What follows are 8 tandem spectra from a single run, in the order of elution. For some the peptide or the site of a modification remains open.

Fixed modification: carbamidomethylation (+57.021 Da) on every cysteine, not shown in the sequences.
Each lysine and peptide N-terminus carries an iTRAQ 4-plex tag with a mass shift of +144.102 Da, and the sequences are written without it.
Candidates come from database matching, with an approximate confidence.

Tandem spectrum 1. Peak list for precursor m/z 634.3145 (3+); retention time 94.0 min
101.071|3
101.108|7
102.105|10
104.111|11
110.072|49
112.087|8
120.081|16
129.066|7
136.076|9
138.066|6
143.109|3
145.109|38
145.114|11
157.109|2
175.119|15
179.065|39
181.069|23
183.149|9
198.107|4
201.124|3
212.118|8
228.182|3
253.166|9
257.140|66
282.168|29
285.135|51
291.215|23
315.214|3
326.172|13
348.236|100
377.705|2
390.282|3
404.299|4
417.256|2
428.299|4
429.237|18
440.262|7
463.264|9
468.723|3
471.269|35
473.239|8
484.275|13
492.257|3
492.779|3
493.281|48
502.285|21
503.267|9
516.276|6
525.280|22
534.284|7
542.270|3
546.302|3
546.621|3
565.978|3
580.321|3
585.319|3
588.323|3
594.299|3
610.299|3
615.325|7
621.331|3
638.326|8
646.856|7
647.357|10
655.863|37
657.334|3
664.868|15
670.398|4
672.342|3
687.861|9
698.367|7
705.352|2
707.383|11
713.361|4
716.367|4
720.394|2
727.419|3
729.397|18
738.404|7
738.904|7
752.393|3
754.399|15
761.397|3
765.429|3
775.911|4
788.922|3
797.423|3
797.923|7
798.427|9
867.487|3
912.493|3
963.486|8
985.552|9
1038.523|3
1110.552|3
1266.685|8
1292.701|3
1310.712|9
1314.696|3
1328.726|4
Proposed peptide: HFPLDLRTS[+79.9663]M[+15.9949]DGK
Conf.: 50%
Other possibilities: HFPLDLRT[+79.9663]SM[+15.9949]DGK, probability 45%
Fragment ions (first sequence): 291.22 (y1), 348.24 (y2), 463.26 (y3), 610.30 (y4), 282.17 (b1), 429.24 (b2), 754.40 (b5), 377.71 (b5^2+), 867.49 (b6), 546.30 (y4-64), 525.28 (y8-98^2+), 687.86 (y11-98^2+), 761.40 (y12-98^2+), 326.17 (int PLD), 473.24 (int FPLD), 110.07 (immonium H), 112.09 (immonium R-17), 120.08 (immonium F), 145.11 (cleaved tag)

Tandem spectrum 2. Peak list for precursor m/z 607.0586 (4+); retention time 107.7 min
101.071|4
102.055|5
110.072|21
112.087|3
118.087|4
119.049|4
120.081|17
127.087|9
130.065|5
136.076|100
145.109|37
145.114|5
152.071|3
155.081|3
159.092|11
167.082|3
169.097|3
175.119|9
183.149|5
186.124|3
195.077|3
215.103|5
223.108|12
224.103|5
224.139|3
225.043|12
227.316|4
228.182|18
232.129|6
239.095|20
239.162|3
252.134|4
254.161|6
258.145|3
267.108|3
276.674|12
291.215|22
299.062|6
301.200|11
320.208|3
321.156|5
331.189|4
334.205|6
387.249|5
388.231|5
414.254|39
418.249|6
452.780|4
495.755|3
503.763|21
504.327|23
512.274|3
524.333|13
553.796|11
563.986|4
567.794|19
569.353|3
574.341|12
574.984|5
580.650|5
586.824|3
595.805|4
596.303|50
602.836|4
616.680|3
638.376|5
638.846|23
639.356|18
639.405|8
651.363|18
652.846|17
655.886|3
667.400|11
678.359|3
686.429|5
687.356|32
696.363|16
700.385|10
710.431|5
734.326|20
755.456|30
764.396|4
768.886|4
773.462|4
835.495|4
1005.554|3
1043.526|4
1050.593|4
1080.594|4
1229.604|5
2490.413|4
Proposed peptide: WSSNDKQGLSYSS[+79.9663]LKNV
Conf.: 55%
Other possibilities: WSSNDKQGLSYS[+79.9663]SLKNV, probability 20%; WSSNDKQGLS[+79.9663]YSSLKNV, probability 15%
Fragment ions (first sequence): 118.09 (y1), 232.13 (y2), 504.33 (y3), 331.19 (b1), 734.33 (b5), 503.76 (b6^2+), 567.79 (b7^2+), 596.30 (b8^2+), 652.85 (b9^2+), 696.36 (b10^2+), 215.10 (y2-17), 686.43 (y5-98), 773.46 (y6-98), 687.36 (b10-18^2+), 768.89 (b11-18^2+), 258.15 (int GLS), 101.07 (immonium Q), 136.08 (immonium Y), 159.09 (immonium W), 145.11 (cleaved tag)

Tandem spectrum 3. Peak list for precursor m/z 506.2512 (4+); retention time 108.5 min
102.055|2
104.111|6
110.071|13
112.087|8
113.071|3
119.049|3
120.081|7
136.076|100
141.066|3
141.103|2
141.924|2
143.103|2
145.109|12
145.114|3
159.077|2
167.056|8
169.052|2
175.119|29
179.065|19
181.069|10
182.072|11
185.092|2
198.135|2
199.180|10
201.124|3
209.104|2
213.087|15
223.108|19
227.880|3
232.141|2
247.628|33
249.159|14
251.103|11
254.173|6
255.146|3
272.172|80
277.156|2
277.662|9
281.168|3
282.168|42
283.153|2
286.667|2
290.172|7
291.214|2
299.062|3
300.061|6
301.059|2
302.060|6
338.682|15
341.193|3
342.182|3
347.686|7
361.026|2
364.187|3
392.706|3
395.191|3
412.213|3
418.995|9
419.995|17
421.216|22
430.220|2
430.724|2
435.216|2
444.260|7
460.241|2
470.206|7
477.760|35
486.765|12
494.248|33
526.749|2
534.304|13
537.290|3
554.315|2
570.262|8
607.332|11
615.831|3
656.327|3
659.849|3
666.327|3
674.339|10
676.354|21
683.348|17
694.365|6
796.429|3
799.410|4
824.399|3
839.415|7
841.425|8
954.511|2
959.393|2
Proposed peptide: HPDISYILGTEGRS[+79.9663]PR
Conf.: 90%
Other possibilities: none close
Monoisotopic mass: 2020.9853 Da
Fragment ions: 175.12 (y1), 272.17 (y2), 470.21 (y8^2+), 526.75 (y9^2+), 282.17 (b1), 494.25 (b3), 247.63 (b3^2+), 607.33 (b4), 694.37 (b5), 347.69 (b5^2+), 255.15 (y2-17), 341.19 (y3-98), 554.32 (y5-98), 277.66 (y5-98^2+), 342.18 (y6-98^2+), 392.71 (y7-98^2+), 841.43 (y8-98), 421.22 (y8-98^2+), 954.51 (y9-98), 477.76 (y9-98^2+), 534.30 (y10-98^2+), 615.83 (y11-98^2+), 676.35 (b5-18), 338.68 (b5-18^2+), 839.42 (b6-18), 254.17 (a1), 141.07 (int GT-18), 159.08 (int GT), 185.09 (int PD-28), 201.12 (int IS), 213.09 (int PD), 223.11 (int SY-28), 249.16 (int YI-28), 251.10 (int SY), 277.16 (int YI), 364.19 (int ISY), 102.06 (immonium E), 110.07 (immonium H), 112.09 (immonium R-17), 136.08 (immonium Y), 145.11 (cleaved tag)

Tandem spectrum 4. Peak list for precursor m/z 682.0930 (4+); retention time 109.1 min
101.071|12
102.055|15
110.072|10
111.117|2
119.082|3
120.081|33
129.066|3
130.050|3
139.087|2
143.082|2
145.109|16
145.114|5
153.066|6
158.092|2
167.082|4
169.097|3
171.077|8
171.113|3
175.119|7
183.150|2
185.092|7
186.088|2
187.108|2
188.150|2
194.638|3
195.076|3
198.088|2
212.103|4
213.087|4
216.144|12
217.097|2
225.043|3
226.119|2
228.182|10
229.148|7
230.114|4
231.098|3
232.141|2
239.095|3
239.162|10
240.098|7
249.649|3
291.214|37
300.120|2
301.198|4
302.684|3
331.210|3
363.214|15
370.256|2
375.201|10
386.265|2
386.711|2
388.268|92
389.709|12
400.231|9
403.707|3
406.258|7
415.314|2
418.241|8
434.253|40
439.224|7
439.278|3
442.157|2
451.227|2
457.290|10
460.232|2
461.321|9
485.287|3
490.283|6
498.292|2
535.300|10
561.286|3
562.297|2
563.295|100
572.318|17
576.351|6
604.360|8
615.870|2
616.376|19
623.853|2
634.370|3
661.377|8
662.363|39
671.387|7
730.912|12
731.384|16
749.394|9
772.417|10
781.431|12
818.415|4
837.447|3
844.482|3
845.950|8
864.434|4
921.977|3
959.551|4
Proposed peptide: AFAEVSSTETNDKGLQGFS[+79.9663]PK
Conf.: 99%
Other possibilities: none close
Monoisotopic mass: 2724.3373 Da
Fragment ions: 291.21 (y1), 388.27 (y2), 194.64 (y2^2+), 216.14 (b1), 363.21 (b2), 434.25 (b3), 563.30 (b4), 662.36 (b5), 749.39 (b6), 370.26 (y2-18), 457.29 (y3-98), 229.15 (y3-98^2+), 604.36 (y4-98), 302.68 (y4-98^2+), 661.38 (y5-98), 959.55 (y8-98), 616.38 (y9-98^2+), 730.91 (y11-98^2+), 781.43 (y12-98^2+), 845.95 (y13-98^2+), 731.38 (b6-18), 818.42 (b7-18), 188.15 (a1), 406.26 (a3), 535.30 (a4), 634.37 (a5), 158.09 (int QG-28), 169.10 (int VS-18), 171.11 (int GL), 186.09 (int QG), 187.11 (int VS), 213.09 (int TE-18), 231.10 (int TE), 101.07 (immonium Q), 102.06 (immonium E), 120.08 (immonium F), 145.11 (cleaved tag)

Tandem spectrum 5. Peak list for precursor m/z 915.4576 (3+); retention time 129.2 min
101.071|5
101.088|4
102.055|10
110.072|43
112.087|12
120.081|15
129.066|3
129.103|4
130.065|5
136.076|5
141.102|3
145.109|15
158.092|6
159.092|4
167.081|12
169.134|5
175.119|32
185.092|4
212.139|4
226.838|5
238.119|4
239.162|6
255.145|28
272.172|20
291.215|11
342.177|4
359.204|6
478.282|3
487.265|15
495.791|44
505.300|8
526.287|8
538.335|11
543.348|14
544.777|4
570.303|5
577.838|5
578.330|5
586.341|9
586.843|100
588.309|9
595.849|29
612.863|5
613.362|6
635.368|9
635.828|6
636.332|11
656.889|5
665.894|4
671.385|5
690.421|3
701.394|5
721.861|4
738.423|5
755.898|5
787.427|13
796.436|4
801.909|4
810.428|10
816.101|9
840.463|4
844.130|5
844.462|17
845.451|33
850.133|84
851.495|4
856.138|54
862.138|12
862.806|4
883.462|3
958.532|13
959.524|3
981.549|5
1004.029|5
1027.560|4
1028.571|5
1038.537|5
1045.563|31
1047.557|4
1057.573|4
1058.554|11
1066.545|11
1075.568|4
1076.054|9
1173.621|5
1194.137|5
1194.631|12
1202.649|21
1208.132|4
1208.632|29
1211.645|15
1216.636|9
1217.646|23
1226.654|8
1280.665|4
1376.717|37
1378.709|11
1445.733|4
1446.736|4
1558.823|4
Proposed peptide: KGS[+79.9663]FSGRLS[+79.9663]PAYSLGSLTGASPR
Conf.: 65%
Other possibilities: KGSFS[+79.9663]GRLS[+79.9663]PAYSLGSLTGASPR, probability 30%
Fragment ions (first sequence): 175.12 (y1), 272.17 (y2), 359.20 (y3), 487.27 (y5), 588.31 (y6), 701.39 (y7), 845.45 (y9), 958.53 (y10), 1045.56 (y11), 1208.63 (y12), 1376.72 (y14), 544.78 (b7^2+), 158.09 (y1-17), 255.15 (y2-17), 342.18 (y3-17), 570.30 (y6-18), 1027.56 (y11-18), 1445.73 (y15-98), 1558.82 (y16-98), 543.35 (b3-98), 690.42 (b4-98), 495.79 (b7-98^2+), 635.83 (b9-98^2+), 112.09 (immonium R-17), 120.08 (immonium F), 136.08 (immonium Y), 145.11 (cleaved tag), 1446.74 (y15-98 13C)

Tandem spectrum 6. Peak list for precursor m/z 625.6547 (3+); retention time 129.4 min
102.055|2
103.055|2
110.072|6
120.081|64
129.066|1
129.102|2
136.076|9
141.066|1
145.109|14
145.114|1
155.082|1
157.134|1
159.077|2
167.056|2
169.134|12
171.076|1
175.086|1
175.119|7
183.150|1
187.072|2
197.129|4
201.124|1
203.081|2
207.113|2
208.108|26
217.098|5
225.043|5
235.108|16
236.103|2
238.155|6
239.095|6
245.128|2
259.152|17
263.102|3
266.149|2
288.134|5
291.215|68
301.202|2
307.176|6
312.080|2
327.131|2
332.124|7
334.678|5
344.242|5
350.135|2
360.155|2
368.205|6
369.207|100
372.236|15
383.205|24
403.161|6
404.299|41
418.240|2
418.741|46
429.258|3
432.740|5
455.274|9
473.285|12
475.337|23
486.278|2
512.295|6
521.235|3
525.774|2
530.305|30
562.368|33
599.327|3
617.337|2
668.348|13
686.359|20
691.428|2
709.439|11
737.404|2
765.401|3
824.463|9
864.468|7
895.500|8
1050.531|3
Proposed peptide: NITGSS[+79.9663]PVADFSAIK
Conf.: 98%
Other possibilities: none close
Monoisotopic mass: 1873.9430 Da
Fragment ions: 291.22 (y1), 404.30 (y2), 475.34 (y3), 562.37 (y4), 709.44 (y5), 824.46 (y6), 895.50 (y7), 259.15 (b1), 372.24 (b2), 473.29 (b3), 530.31 (b4), 617.34 (b5), 691.43 (y5-18), 455.27 (b3-18), 512.30 (b4-18), 599.33 (b5-18), 686.36 (b6-98), 344.24 (a2), 141.07 (int TG-18), 159.08 (int TG), 169.13 (int PV-28), 187.07 (int AD), 197.13 (int PV), 207.11 (int FS-28), 217.10 (int FS-18), 235.11 (int FS), 263.10 (int DF), 332.12 (int DFS-18), 350.14 (int DFS), 120.08 (immonium F), 145.11 (cleaved tag)

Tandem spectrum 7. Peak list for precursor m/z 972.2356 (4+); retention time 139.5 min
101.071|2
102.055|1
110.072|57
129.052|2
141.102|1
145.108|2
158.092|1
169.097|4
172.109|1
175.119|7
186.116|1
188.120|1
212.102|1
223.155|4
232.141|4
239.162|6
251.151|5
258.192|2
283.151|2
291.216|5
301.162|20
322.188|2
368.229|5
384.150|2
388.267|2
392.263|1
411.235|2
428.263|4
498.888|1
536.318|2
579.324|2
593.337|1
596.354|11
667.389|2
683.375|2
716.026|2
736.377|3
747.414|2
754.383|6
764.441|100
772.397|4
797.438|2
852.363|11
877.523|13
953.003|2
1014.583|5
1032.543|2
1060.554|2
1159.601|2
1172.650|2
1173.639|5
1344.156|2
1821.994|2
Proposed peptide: SS[+79.9663]PQLDPLRKS[+79.9663]PTMEQAVQTASAHLPAPAPVGR
Conf.: 50%
Other possibilities: S[+79.9663]SPQLDPLRKS[+79.9663]PTMEQAVQTASAHLPAPAPVGR, probability 15%; SS[+79.9663]PQLDPLRKSPTMEQAVQT[+79.9663]ASAHLPAPAPVGR, probability 10%; SS[+79.9663]PQLDPLRKSPT[+79.9663]MEQAVQTASAHLPAPAPVGR, probability 5%
Fragment ions (first sequence): 175.12 (y1), 428.26 (y4), 596.35 (y6), 667.39 (y7), 764.44 (y8), 877.52 (y9), 1014.58 (y10), 1172.65 (y12), 232.14 (b1), 852.36 (b6), 158.09 (y1-17), 411.24 (y4-17), 579.32 (y6-17), 747.41 (y8-17), 301.16 (b2-98), 754.38 (b6-98), 141.10 (int PA-28), 169.10 (int PA), 223.16 (int HL-28), 251.15 (int HL), 322.19 (int AHL), 101.07 (immonium Q), 102.06 (immonium E), 110.07 (immonium H), 145.11 (cleaved tag)

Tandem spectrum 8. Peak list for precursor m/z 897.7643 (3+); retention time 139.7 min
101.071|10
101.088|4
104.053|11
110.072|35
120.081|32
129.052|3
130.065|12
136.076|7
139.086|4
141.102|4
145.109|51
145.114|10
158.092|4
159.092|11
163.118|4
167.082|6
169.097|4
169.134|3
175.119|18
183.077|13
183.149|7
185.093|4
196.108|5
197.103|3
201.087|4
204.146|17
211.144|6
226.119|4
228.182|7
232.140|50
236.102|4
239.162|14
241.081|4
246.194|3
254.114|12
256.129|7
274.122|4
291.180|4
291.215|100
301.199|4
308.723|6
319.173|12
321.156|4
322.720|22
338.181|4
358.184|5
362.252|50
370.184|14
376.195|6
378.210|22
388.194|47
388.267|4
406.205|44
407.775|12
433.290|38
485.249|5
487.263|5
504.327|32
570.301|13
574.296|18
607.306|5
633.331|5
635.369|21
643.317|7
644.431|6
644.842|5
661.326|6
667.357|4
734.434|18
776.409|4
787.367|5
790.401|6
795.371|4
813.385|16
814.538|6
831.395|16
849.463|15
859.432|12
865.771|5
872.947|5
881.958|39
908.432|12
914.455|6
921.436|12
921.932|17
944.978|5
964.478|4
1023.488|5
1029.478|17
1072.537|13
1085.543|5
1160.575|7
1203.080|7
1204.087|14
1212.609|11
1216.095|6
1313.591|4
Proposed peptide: SSSPASTS[+79.9663]PPRGLMFDDVMAAAK
Conf.: 85%
Other possibilities: SSSPAST[+79.9663]SPPRGLMFDDVMAAAK, probability 15%
Monoisotopic mass: 2690.2689 Da
Fragment ions (first sequence): 291.22 (y1), 362.25 (y2), 433.29 (y3), 504.33 (y4), 635.37 (y5), 734.43 (y6), 849.46 (y7), 964.48 (y8), 881.96 (y15^2+), 232.14 (b1), 319.17 (b2), 406.21 (b3), 574.30 (b5), 661.33 (b6), 872.95 (y15-18^2+), 388.19 (b3-18), 485.25 (b4-18), 643.32 (b6-18), 831.40 (b8-98), 204.15 (a1), 291.18 (a2), 378.21 (a3), 633.33 (a6), 141.10 (int PA-28), 167.08 (int SP-18), 169.10 (int PA), 185.09 (int SP), 256.13 (int SPA), 274.12 (int MAA), 104.05 (immonium M), 120.08 (immonium F), 145.11 (cleaved tag)

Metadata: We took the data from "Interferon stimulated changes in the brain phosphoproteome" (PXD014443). Sampled organism(s): Mus musculus. Experimental condition: material: primary astrocytes; extract: singly phosphorylated peptides; fraction: 2. Digestion was done with trypsin. Recorded on Q Exactive.